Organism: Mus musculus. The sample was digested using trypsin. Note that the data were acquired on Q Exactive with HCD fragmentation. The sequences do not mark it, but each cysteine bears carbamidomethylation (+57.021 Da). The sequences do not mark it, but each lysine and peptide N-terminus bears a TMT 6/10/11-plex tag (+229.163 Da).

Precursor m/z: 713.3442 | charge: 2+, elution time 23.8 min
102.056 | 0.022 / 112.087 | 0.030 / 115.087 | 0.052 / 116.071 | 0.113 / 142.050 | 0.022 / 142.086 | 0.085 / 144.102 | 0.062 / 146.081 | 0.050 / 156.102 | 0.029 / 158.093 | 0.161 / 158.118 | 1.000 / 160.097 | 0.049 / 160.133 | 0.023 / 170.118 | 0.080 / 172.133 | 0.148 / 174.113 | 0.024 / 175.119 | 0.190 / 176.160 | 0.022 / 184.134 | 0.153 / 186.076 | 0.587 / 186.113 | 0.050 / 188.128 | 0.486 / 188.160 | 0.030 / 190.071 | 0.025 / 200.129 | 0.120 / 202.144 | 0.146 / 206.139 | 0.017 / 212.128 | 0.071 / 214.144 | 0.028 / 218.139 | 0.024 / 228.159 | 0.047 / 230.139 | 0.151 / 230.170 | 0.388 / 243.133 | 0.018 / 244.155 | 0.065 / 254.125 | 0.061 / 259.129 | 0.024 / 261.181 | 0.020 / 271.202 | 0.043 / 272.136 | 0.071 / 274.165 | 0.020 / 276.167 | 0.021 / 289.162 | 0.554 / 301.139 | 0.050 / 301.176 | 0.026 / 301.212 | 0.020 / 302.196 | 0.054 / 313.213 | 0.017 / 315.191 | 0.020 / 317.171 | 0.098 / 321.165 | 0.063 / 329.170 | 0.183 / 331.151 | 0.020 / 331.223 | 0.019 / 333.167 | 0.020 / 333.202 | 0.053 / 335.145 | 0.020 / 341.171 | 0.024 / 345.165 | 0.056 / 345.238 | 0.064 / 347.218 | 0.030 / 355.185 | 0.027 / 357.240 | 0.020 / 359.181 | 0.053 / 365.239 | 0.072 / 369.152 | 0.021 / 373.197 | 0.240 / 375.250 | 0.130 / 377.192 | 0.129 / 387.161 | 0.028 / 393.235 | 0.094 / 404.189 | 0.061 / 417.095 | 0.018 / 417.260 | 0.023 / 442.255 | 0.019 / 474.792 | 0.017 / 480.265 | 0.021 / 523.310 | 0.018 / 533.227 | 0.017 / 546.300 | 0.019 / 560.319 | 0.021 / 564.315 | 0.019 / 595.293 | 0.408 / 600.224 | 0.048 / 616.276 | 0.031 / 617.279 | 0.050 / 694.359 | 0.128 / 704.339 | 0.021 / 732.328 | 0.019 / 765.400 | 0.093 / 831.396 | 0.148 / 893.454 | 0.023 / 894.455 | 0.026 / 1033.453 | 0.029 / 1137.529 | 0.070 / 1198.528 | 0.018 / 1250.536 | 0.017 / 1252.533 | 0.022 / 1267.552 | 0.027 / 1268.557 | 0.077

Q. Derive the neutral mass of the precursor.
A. Neutral mass: 1424.674 Da; formula: (m/z − 1.00728) × 2.

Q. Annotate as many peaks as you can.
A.
175.119	y1
289.162	y3
404.189	y4
533.227	y5
331.151	y6++
732.328	y7
831.396	y8
1033.453	y10
393.235	b1
480.265	b2
595.293	b3
694.359	b4
765.400	b5
893.454	b6
1137.529	b8
158.093	y1-NH3
272.136	y3-NH3
387.161	y4-NH3
365.239	a1
704.339	prec-H2O++
102.056	immonium E
112.087	immonium R-NH3
230.170	whole tag
894.455	b6 13C

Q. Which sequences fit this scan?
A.
1) YSDVAQEDGGR, probability 99%

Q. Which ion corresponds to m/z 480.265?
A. The signal at m/z 480.265 is annotated b2: the first 2 residues (YS), charge 1+.

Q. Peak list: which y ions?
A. y1, y3, y4, y5, y6, y7, y8 and y10.

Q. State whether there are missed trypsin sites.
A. None.

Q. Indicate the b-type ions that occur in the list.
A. b1, b2, b3, b4, b5, b6 and b8.